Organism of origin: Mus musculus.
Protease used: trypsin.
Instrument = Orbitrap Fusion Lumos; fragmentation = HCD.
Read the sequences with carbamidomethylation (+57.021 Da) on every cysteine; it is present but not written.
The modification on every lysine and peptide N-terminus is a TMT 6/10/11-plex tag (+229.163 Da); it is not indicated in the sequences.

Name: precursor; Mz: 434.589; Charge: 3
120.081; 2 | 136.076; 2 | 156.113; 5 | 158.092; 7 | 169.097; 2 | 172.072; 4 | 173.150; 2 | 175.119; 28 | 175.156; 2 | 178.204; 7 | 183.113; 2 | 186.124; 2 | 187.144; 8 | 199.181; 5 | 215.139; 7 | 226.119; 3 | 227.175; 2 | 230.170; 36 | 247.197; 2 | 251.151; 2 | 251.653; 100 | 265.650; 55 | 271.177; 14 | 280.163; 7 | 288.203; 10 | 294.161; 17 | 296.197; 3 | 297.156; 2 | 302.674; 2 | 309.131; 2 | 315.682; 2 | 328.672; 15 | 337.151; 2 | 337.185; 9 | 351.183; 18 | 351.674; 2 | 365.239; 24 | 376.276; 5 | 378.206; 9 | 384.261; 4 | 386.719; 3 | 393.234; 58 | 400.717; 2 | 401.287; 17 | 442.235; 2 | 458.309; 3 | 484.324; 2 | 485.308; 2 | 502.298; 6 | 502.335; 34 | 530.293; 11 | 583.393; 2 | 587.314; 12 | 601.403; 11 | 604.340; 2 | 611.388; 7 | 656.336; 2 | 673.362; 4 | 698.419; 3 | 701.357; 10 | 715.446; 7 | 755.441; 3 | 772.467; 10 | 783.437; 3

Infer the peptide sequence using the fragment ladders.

In neutral form, the 3+ precursor at m/z 434.589 has a mass of 1300.745 Da.

Starting from water plus a proton (19.018), the y series reads from the C-terminus:
y1 175.119: +156.101 = R
y2 288.203: +113.084 = L/I
y3 401.287: +113.084 = L/I
y4 502.335: +101.048 = T
y5 601.403: +99.068 = V
y6 715.446: +114.043 = N
y7 772.467: +57.021 = G
From the end of the y ladder to the whole peptide (MH+): 529.29 = perhaps H + Y, or N + W, after taking off the terminal +229.16 (order unknown)

Beginning at a proton (1.007), read the b ions from the N-terminus:
b1 393.234: +392.227 = Y with the terminal +229.16
b2 530.293: +137.059 = H
b3 587.314: +57.021 = G
b4 701.357: +114.043 = N

Sequence matched: YHGNVTLLR (theoretical mass 1300.745 Da). The mass differences alone cannot distinguish L from I.

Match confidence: very high
Ions assigned: 175.119: y1+, 288.203: y2+, 401.287: y3+, 502.335: y4+, 601.403: y5+, 715.446: y6+, 772.467: y7+, 393.234: b1+, 530.293: b2+, 265.650: b2++, 587.314: b3+, 294.161: b3++, 701.357: b4+, 351.183: b4++, 400.717: b5++, 158.092: y1-NH3+, 271.177: y2-NH3+, 384.261: y3-NH3+, 484.324: y4-H2O+, 485.308: y4-NH3+, 583.393: y5-H2O+, 698.419: y6-NH3+, 755.441: y7-NH3+, 442.235: b6-H2O++, 365.239: a1+, 502.298: a2+, 673.362: a4+, 172.072: internal GN, 187.144: internal TL-CO, 199.181: internal LL-CO, 215.139: internal TL, 227.175: internal LL, 309.131: internal HGN, 136.076: Imm-Y, 230.170: cleaved tag